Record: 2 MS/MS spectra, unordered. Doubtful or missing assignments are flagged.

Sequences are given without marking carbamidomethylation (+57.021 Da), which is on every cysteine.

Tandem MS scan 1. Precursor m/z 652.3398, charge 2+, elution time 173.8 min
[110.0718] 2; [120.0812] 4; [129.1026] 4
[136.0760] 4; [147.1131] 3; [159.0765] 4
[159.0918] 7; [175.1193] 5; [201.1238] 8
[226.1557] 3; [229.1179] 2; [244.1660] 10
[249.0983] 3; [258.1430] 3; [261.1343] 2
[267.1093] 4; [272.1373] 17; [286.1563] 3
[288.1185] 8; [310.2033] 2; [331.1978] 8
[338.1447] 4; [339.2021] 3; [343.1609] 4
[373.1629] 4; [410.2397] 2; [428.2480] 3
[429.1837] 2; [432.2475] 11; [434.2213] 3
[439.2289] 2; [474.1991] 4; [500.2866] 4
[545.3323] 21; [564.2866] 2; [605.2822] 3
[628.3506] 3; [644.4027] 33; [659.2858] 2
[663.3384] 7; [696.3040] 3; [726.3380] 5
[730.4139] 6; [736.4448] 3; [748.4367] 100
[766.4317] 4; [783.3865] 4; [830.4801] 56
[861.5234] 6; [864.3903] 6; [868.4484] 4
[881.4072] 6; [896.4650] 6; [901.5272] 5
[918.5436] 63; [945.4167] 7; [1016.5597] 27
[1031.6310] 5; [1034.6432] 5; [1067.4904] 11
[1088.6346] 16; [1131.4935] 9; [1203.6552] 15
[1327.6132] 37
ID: TGEWWVLTSPK - very strong, 99%
Share of listed intensity explained: 32% | Taxon: Toxoplasma gondii
Interpreted peaks: 147.11: y1, 244.17: y2, 331.20: y3, 432.25: y4, 545.33: y5, 644.40: y6, 830.48: y7, 1016.56: y8, 159.08: b2, 288.12: b3, 474.20: b4, 129.10: y1-H2O, 226.16: y2-H2O, 500.29: int WVLT, 159.09: W immonium

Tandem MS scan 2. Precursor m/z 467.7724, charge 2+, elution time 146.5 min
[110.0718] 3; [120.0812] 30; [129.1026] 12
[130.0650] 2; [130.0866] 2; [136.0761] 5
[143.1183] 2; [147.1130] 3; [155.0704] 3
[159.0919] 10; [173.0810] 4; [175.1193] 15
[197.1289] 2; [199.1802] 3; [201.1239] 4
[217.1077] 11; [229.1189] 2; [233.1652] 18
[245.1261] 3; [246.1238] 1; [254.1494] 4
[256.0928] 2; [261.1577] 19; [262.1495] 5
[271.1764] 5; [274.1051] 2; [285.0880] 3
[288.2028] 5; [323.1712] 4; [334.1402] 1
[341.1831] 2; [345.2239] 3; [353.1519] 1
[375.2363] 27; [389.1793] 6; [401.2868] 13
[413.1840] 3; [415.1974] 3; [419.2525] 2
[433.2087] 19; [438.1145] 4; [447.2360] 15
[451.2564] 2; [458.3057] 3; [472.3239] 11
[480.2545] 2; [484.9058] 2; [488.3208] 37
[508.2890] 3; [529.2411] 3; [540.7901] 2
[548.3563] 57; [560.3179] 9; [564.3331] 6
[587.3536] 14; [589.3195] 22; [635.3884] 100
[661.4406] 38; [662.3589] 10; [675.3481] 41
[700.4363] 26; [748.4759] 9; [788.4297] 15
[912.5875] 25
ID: DGTLFLIR - moderate, 75% / EGIFLLSR - very weak, 10%
More than one sequence is compatible with the scan.
Interpreted peaks, assuming the first: 175.12: y1, 288.20: y2, 401.29: y3, 548.36: y4, 661.44: y5, 274.11: b3, 271.18: y2-NH3, 256.09: b3-H2O, 120.08: F immonium
Further peaks fit a co-eluting peptide: FLDLWNK (2+, m/z 468.25): 147.11: y1, 261.16: b2, 447.24: y3, 560.32: y4, 675.35: b5, 788.43: y6

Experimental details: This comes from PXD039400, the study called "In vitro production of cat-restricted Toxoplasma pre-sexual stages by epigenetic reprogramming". Species in the dataset: Homo sapiens and Toxoplasma gondii RH. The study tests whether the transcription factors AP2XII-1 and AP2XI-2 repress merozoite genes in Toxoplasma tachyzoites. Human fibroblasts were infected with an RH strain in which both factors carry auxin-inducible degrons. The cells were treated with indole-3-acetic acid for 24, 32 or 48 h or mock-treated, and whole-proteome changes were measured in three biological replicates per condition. Infected human fibroblasts were lysed in cell lysis buffer. Proteins were stacked on a NuPAGE gel and digested in-gel with trypsin. NanoLC-MS/MS used a 200 cm µPAC column, a 360-min gradient and a Q Exactive HF. Sample details: strain: RH AP2XII-1 mAID / AP2XI-2 mAID; material: infected human foreskin fibroblast cells; genotype: AP2XII-1 and AP2XI-2 conditional double knockdown (auxin-inducible degron); treatment: indole-3-acetic acid (AP2 depletion); time: 48 h; medium: DMEM with 10% fetal bovine serum. Proteins were cut into peptides with trypsin. Measured on Q Exactive HF.